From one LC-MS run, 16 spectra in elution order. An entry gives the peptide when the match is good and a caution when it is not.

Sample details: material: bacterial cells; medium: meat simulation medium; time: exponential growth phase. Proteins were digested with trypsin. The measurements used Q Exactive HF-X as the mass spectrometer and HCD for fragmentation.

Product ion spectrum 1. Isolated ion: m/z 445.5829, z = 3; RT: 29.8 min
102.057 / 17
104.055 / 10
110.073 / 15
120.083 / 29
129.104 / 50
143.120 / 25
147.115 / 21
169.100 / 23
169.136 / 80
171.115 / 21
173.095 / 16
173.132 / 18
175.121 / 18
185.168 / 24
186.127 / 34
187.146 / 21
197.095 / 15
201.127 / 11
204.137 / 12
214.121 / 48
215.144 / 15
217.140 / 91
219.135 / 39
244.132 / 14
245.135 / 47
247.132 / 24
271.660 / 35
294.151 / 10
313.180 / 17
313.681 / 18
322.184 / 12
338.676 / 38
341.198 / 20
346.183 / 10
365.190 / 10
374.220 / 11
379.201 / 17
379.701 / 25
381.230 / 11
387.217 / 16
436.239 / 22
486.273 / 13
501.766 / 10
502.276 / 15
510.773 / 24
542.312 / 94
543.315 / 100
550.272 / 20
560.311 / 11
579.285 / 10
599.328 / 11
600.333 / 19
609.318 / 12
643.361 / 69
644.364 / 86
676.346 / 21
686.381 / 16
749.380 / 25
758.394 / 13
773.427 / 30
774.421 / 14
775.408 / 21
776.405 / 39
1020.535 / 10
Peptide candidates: no peptide assigned

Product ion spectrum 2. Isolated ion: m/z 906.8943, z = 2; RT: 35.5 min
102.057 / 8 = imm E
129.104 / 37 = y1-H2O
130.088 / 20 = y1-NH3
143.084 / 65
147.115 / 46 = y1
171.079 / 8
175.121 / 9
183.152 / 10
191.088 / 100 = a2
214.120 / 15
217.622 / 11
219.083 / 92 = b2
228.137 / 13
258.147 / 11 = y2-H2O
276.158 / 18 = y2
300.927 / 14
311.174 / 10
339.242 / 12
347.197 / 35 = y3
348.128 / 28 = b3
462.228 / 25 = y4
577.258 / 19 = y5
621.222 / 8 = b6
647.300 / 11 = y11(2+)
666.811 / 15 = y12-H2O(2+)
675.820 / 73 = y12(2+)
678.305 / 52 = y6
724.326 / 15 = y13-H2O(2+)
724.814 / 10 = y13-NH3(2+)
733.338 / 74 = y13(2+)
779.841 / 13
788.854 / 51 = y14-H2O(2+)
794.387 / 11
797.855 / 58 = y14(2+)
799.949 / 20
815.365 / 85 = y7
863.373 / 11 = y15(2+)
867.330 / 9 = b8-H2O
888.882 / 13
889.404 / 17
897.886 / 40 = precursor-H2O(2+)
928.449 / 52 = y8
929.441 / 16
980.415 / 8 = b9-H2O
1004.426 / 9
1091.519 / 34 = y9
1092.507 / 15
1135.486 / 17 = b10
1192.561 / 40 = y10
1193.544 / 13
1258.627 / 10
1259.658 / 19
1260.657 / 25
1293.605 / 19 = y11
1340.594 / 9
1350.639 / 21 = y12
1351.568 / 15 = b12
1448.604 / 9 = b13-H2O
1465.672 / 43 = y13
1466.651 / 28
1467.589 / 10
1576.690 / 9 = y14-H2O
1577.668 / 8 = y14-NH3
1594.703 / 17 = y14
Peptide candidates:
* SMEN[Deamidated]GTTYLHTDDAEK (0.99)
Precursor mass error: +12.2 ppm; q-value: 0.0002

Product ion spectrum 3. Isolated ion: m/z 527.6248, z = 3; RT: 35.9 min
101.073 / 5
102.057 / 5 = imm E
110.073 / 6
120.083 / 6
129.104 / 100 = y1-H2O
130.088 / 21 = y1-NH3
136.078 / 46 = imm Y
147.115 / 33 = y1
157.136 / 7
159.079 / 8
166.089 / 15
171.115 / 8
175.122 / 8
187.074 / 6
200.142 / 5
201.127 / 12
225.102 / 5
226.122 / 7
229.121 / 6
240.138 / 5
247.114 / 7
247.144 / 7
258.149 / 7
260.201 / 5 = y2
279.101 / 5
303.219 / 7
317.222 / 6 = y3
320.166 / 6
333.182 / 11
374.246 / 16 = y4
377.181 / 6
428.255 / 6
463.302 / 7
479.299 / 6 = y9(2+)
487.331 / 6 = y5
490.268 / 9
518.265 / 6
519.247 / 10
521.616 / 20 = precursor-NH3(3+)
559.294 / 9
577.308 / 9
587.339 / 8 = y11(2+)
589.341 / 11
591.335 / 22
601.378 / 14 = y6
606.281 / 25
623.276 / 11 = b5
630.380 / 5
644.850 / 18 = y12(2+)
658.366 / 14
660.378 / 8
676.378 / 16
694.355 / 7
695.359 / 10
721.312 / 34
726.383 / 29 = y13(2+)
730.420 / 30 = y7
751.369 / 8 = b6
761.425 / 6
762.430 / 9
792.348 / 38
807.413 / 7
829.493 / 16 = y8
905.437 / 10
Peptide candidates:
* KYDTDKVENLGGLK as its M+1 isotope (0.99)
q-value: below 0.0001

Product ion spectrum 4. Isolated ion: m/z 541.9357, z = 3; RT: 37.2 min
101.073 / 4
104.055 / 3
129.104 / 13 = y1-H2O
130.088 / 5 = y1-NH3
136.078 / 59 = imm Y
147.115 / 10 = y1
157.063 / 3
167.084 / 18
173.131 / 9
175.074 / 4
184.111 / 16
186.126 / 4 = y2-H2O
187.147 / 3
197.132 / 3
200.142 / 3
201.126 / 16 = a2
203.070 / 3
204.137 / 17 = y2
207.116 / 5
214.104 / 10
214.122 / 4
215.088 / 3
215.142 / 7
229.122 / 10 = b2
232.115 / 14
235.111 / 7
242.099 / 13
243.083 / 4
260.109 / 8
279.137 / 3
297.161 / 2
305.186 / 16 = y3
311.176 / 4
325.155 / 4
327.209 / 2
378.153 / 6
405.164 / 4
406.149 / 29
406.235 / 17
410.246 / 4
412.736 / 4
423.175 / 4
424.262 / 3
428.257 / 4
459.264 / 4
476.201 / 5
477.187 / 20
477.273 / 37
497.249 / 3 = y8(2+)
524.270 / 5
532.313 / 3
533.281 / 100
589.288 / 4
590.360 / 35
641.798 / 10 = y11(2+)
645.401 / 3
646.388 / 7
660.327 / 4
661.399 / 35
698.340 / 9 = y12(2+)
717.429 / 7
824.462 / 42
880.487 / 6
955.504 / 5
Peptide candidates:
* VEISSDSH[Carbamidomethyl]PFYTGK (0.35)
* something unlisted (0.65)

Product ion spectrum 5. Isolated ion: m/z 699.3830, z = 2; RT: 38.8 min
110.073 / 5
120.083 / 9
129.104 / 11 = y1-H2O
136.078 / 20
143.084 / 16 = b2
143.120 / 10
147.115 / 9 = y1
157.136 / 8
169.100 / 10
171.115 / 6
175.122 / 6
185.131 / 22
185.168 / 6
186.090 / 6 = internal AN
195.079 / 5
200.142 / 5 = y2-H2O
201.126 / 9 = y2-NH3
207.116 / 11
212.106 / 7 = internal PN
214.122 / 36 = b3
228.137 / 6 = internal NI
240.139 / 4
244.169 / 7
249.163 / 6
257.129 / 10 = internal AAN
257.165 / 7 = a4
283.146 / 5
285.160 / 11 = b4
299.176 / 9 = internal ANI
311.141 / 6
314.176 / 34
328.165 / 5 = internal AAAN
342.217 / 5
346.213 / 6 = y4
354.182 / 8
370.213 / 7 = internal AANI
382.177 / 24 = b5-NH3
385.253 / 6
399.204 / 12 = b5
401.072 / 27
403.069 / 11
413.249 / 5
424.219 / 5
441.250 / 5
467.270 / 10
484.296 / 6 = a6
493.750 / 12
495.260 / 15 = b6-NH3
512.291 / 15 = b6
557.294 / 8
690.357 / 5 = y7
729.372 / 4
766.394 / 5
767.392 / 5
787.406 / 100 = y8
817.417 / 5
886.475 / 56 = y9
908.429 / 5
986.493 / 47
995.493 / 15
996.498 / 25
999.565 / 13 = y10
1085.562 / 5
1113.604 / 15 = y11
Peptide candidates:
* AAAANIVPNT[Formyl]TGAAK (0.45)
* AAAANIVPNTT[Formyl]GAAK (0.45)

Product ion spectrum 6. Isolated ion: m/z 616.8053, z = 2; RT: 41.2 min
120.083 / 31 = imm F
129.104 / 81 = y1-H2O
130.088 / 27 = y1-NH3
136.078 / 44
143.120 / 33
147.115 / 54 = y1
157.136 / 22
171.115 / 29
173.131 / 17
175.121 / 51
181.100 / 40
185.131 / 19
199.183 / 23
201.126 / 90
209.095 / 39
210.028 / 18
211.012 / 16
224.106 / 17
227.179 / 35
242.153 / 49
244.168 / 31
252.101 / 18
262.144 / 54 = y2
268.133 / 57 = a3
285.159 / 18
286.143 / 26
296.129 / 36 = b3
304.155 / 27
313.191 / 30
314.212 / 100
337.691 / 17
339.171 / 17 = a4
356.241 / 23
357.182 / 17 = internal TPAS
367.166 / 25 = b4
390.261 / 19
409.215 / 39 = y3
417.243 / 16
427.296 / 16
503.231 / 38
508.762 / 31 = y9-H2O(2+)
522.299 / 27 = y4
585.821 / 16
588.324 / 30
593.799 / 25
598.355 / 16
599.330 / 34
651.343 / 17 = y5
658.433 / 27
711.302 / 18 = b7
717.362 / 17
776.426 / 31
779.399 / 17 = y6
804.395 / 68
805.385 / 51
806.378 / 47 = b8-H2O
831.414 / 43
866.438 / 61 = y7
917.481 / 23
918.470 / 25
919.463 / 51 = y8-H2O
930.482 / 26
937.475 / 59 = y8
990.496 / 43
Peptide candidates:
* D[Dehydrated]TPASQELFDK (0.25)
* DT[Dehydrated]PASQELFDK (0.20)
* something unlisted (0.55)

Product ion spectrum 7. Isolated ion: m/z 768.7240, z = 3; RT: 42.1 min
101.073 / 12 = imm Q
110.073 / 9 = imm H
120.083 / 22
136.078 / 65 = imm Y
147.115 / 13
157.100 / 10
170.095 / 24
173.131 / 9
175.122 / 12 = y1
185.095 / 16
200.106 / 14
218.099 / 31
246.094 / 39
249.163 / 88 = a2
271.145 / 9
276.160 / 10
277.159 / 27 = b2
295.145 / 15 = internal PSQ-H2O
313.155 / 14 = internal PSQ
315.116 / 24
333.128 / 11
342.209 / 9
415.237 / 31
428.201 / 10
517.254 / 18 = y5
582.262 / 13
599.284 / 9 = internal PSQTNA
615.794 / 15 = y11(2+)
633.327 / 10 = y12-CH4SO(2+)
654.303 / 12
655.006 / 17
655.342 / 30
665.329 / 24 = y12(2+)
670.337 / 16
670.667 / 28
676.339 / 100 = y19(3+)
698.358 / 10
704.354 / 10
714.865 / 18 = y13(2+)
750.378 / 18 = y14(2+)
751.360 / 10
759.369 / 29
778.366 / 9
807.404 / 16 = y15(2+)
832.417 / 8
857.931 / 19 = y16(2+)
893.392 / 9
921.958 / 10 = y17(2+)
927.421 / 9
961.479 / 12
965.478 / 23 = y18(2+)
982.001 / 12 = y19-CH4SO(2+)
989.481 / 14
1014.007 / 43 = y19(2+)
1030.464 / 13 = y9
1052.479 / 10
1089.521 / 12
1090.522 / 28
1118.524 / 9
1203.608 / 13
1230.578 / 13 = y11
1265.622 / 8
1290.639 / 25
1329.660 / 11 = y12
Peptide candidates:
* YLPSQTNAVVSITQM[Oxidation]HGGNNR as its M+1 isotope (0.98)
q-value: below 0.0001

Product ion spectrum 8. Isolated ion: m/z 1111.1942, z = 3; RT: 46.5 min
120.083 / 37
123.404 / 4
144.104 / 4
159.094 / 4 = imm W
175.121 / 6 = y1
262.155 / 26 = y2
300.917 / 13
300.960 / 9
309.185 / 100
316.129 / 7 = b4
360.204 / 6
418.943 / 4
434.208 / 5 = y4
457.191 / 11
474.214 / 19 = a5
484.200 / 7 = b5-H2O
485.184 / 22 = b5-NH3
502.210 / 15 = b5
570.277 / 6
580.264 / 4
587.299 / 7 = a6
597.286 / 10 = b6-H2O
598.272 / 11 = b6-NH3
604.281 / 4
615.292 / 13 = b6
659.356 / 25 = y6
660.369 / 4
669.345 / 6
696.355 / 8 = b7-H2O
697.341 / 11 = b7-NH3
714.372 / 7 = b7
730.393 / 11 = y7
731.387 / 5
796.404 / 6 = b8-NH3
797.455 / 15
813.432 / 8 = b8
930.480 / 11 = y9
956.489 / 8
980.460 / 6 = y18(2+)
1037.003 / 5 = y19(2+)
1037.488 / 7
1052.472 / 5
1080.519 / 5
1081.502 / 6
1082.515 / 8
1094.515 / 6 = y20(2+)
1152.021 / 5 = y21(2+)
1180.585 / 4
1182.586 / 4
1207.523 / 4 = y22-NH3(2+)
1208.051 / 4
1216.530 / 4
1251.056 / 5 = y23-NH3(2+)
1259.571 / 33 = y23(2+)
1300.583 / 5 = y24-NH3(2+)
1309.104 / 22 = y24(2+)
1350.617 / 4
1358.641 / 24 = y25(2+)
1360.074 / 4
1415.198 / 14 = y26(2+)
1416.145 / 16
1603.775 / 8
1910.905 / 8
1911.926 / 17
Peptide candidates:
* SGNGWIVVSQDDLNAQEQQSEDAEAPKGDSR as its M+1 isotope (0.90)
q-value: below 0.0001; From protein: DNA-binding protein (BTBSAS_30092, A0A291KE66); Protein's organism: Brochothrix thermosphacta

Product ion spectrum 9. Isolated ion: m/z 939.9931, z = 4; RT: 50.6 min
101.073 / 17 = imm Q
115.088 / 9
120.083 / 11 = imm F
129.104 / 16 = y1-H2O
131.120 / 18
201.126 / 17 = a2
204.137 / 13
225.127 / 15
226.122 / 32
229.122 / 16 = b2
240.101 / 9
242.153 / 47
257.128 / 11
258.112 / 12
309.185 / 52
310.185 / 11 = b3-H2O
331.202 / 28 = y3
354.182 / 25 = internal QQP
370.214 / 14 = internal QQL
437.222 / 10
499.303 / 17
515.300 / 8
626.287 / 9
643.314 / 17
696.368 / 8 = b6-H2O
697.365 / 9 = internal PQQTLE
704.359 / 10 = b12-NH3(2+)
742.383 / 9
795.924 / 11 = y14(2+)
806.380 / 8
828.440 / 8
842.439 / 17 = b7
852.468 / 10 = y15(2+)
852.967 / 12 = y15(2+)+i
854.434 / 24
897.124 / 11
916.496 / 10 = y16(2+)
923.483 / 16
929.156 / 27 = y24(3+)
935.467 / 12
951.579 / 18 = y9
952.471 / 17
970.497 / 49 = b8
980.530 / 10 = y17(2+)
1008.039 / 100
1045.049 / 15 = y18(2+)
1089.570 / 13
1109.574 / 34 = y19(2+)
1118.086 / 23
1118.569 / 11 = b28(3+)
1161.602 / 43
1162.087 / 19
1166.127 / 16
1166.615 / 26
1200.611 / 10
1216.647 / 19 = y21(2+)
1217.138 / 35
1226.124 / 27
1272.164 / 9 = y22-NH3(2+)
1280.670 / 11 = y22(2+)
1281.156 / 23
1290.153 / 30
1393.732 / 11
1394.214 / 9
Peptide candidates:
* EVVKEEQQPQQTLEEQQLSFFEEPVKQPAPSK as its M+2 isotope (0.85)
* something unlisted (0.15)
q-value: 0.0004; From protein: DNA mismatch repair protein MutS (mutS, A0A1D2LYB1); Protein's organism: Brochothrix thermosphacta

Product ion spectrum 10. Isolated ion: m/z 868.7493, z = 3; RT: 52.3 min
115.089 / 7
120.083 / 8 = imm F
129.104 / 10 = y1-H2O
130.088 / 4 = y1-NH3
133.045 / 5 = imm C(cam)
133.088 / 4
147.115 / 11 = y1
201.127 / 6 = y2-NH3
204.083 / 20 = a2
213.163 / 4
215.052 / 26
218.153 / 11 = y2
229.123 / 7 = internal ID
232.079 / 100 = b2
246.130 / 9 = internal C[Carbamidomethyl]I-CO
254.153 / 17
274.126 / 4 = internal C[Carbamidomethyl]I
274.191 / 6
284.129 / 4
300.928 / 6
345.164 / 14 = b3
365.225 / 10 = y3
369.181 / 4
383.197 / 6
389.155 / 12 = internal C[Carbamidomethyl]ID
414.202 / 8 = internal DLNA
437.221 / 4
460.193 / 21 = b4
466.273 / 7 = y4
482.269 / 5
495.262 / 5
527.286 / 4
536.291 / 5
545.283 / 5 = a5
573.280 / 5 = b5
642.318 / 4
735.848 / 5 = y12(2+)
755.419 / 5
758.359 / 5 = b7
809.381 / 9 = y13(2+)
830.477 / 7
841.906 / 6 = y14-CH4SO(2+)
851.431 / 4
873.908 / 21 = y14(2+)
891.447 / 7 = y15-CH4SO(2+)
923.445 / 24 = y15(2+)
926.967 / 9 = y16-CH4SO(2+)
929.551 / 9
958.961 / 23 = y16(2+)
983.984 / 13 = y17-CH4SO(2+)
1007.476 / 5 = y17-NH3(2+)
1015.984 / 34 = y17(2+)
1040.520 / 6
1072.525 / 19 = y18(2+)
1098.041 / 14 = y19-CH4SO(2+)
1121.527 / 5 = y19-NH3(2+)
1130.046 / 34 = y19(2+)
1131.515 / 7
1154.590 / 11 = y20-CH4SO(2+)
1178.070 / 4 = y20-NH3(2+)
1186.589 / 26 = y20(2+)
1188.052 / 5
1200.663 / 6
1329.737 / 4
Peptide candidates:
* AC[Carbamidomethyl]IDLNAVEFNRPM[Oxidation]EETMTFAK as its M+1 isotope (0.60)
* AC[Carbamidomethyl]IDLNAVEFNRPMEETM[Oxidation]TFAK as its M+1 isotope (0.35)
From protein: 5-dehydro-2-deoxygluconokinase (iolC, A0A1D2KH85); Protein's organism: Brochothrix thermosphacta

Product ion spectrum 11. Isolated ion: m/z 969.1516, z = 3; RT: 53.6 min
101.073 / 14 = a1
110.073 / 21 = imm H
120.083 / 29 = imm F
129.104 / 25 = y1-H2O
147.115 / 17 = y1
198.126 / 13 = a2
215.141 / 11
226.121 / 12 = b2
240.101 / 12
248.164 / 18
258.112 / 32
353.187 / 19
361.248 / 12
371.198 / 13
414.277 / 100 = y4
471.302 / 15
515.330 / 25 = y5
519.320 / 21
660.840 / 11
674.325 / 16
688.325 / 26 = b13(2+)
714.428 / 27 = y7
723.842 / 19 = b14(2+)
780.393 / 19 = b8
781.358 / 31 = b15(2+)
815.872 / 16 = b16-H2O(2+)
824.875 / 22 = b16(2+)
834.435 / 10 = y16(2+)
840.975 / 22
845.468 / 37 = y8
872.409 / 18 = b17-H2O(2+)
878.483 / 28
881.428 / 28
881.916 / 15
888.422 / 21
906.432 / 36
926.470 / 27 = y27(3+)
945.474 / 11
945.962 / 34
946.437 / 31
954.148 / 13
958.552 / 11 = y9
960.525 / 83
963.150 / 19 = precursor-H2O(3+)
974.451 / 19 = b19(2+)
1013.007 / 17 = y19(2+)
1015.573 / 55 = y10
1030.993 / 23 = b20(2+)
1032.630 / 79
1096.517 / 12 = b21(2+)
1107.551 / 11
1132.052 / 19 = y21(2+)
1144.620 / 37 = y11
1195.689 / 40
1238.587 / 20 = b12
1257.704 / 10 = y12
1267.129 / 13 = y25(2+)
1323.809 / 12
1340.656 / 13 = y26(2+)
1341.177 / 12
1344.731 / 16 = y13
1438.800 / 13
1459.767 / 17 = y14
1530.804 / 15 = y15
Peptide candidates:
* [Carbamidomethyl]-APFGGGVHTPEMHADSLEGLMAQTPGLK (0.40)
* something unlisted (0.60)

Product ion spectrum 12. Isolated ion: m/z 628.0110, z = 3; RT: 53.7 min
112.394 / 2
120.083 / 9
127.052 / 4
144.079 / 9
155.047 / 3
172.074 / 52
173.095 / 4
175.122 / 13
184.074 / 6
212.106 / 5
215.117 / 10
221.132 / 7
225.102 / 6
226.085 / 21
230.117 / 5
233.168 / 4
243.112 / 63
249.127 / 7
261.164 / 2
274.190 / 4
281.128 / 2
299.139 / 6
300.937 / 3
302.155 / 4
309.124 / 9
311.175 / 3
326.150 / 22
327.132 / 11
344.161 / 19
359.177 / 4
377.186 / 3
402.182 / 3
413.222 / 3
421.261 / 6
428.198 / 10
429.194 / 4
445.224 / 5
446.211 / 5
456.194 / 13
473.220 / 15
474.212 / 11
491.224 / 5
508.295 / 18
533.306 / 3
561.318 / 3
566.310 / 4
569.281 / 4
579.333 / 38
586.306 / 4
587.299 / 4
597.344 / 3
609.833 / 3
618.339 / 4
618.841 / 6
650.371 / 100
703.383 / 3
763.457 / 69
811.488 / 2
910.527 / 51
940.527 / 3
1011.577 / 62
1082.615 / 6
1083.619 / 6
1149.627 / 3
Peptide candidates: no reliable match

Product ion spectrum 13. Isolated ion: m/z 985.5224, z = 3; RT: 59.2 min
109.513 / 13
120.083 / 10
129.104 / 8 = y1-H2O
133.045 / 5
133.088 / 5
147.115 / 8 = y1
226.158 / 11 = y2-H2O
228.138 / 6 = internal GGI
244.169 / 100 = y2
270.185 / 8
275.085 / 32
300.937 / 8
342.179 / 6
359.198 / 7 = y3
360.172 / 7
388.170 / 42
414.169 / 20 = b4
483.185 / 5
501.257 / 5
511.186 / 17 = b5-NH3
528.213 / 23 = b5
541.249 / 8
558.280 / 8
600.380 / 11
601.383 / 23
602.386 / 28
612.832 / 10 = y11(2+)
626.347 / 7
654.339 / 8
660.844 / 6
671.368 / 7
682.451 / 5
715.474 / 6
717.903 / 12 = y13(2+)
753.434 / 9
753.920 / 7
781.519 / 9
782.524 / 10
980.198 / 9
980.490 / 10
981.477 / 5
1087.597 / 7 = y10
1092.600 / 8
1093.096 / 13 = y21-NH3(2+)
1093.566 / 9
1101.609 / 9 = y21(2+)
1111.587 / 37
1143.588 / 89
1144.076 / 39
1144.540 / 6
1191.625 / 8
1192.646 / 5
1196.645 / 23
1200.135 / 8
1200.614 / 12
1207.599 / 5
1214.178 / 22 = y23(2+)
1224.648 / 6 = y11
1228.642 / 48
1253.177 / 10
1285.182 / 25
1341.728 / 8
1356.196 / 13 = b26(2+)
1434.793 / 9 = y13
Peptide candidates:
* PSNDNPQGGILNIEAPIHMSNVALLDPK (0.90)
Precursor mass error: +16.4 ppm; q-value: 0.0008; From protein: Large ribosomal subunit protein uL24 (rplX, A0A1D2JVC5); Protein's organism: Brochothrix thermosphacta

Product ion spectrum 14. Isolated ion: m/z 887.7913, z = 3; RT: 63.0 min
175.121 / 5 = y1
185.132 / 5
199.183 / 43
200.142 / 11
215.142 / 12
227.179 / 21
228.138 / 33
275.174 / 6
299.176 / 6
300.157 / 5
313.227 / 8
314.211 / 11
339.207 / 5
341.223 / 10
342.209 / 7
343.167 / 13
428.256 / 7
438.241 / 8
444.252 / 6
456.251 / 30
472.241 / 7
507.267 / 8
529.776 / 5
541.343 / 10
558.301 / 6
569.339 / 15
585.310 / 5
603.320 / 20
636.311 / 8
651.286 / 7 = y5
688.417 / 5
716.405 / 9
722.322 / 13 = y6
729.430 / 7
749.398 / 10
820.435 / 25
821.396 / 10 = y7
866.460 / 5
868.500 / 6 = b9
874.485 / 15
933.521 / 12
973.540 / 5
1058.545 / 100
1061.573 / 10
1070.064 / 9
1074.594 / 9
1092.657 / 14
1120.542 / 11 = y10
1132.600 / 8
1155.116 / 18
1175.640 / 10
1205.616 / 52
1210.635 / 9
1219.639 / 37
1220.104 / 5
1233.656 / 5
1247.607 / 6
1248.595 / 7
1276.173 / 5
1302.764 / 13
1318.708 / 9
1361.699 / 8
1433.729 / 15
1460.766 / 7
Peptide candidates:
* QSIAQVAAVSAGSQEIGELVAEAM[Oxidation]ER as its M+1 isotope (0.60)
* something unlisted (0.40)

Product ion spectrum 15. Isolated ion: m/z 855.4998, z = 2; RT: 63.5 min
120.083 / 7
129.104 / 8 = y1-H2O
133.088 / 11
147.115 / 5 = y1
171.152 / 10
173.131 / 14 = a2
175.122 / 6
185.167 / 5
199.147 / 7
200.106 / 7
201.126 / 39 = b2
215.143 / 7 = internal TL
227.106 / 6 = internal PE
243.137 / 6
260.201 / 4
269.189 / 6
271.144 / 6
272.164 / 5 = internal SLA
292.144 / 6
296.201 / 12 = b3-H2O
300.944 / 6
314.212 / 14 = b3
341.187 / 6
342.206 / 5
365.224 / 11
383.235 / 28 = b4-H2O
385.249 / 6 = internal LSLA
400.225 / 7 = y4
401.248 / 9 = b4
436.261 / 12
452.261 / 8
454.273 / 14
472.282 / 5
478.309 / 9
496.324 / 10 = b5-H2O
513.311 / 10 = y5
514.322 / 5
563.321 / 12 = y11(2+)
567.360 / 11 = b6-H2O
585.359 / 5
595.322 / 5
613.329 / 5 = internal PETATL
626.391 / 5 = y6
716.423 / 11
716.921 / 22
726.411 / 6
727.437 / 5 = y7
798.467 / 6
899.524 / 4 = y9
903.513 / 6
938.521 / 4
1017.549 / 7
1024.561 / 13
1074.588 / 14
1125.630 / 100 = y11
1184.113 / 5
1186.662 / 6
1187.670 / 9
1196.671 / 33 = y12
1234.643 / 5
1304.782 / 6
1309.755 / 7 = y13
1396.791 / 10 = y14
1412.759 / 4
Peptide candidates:
* SLLSLAPETATLIVD[Dehydrated]GK (0.85)
* something unlisted (0.15)
Precursor mass error: +14.0 ppm; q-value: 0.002; From protein: Probable cadmium-transporting ATPase (CNY62_07140, A0A1D2KXA6); Protein's organism: Brochothrix thermosphacta

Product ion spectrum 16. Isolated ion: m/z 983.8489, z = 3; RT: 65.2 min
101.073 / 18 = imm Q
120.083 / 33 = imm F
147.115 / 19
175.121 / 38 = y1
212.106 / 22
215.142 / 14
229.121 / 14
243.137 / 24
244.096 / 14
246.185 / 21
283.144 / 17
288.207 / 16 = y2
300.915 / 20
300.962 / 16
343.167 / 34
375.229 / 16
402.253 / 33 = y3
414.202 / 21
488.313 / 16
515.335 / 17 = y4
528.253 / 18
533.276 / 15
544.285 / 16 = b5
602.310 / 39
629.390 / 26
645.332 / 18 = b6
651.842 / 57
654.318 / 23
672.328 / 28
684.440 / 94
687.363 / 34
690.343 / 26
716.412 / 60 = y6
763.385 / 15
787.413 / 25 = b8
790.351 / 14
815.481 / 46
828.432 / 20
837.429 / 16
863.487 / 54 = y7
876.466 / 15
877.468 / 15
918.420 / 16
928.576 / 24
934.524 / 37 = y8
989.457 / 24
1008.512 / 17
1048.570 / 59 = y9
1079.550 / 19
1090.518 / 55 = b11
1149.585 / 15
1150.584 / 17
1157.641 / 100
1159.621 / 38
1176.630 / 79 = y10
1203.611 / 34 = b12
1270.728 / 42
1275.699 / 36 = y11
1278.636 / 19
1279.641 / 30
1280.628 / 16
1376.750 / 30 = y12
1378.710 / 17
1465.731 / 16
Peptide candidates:
* MPTTLTAASTDIVAAQ[Deamidated]TVQNAFSNLNLR (0.50)
* MPTTLTAASTDIVAAQTVQNAFSNLNLR as its M+1 isotope (0.40)
From protein: Glycerol-3-phosphate dehydrogenase [NAD(P)+] (gpsA, A0A291C1L3); Protein's organism: Brochothrix thermosphacta